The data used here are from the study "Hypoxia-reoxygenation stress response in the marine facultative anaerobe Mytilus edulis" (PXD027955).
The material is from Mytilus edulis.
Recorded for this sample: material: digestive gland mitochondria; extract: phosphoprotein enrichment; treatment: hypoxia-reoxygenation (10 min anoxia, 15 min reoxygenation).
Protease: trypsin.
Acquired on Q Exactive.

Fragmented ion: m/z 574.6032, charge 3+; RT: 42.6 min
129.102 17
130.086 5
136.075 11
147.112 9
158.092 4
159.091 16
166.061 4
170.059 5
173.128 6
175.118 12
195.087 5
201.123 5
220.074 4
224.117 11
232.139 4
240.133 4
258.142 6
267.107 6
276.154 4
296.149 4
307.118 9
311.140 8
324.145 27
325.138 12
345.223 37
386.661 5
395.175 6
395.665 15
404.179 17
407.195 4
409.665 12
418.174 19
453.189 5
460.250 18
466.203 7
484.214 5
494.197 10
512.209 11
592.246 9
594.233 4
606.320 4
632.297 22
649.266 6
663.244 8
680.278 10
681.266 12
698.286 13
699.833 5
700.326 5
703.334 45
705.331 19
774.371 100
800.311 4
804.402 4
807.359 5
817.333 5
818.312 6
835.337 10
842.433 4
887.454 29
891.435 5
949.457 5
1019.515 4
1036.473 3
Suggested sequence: WHETGSHIAAGDDIGR (confidence 0.99)
Modified residues: none | Chemical formula: C73H108N24O25 | Calculated mass: 1720.7917 Da | Matched intensity: 55% | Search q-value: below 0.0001 | Residues the ladder does not order: W1-H2, T4-S6, G11-D12
Explained peaks: y1 = 175.118; y2 = 232.139; y3 = 345.223; y4 = 460.250; y6 = 632.297; y7 = 703.334; y8 = 774.371; y9 = 887.454; y14^2 = 699.833; b2 = 324.145; b3 = 453.189; b6 = 698.286; b7 = 835.337; b7^2 = 418.174; y1-17 = 158.092; b6-18 = 680.278; b7-18 = 817.333; a2 = 296.149; internal-HE = 267.107; imm(W) = 159.091